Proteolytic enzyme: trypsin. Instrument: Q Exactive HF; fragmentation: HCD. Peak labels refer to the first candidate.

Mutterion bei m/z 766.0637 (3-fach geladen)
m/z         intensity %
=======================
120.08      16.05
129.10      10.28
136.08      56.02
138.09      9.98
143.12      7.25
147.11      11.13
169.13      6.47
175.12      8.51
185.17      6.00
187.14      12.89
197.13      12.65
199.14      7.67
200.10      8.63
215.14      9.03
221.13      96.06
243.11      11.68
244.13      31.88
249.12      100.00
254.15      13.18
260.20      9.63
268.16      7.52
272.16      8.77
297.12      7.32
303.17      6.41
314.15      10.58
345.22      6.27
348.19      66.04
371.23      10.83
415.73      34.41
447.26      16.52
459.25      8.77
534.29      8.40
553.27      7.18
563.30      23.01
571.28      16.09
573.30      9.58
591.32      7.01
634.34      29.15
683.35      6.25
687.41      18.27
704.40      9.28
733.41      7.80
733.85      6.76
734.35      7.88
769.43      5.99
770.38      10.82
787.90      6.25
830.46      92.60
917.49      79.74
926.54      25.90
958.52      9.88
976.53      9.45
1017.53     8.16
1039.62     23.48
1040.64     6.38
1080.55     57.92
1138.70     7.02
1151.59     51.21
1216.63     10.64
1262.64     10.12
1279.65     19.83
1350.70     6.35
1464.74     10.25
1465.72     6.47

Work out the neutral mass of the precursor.
From (m/z − 1.00728) × 3 we get 2295.169 Da.

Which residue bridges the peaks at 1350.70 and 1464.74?
Measured gap 114.04 versus residue mass 114.04: a match to asparagine (N).

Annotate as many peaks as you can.
147.11 y1 +K, 260.20 y2 +I, 563.30 y5 +SSE, 634.34 y6 +A, 733.41 y7 +V, 830.46 y8 +P, 415.73 y8++, 917.49 y9 +S, 459.25 y9++, 1080.55 y10 +Y, 1151.59 y11 +A, 1279.65 y12 +Q, 1350.70 y13 +A, 1464.74 y14 +N, 249.12 b2 +TF, 348.19 b3 +V, 447.26 b4 +V, 534.29 b5 +S, 591.32 b6 +G, 704.40 b7 +I, 1017.53 b10 +QNA, 1216.63 b12 +QA, 129.10 y1-H2O, 371.23 y3-H2O, 1262.64 y12-NH3, 787.90 y15-H2O++, 573.30 b6-H2O, 221.13 a2, 169.13 int. PV-CO, 197.13 int. PV, 199.14 int. VV, 200.10 int. AQ, 243.11 int. QN, 244.13 int. VSG, 268.16 int. PVA, 314.15 int. QNA, 120.08 imm F, 136.08 imm Y

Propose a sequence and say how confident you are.
TFVVSGIQNAQAYSPVASSEIK
Estimated confidence: confident

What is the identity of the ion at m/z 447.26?
The ion b4 gives the peak at m/z 447.26; it corresponds to the first 4 residues (TFVV), charge 1+.

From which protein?
Uncharacterized protein (NVIE_013090, A0A060HG03), residues 119 to 140.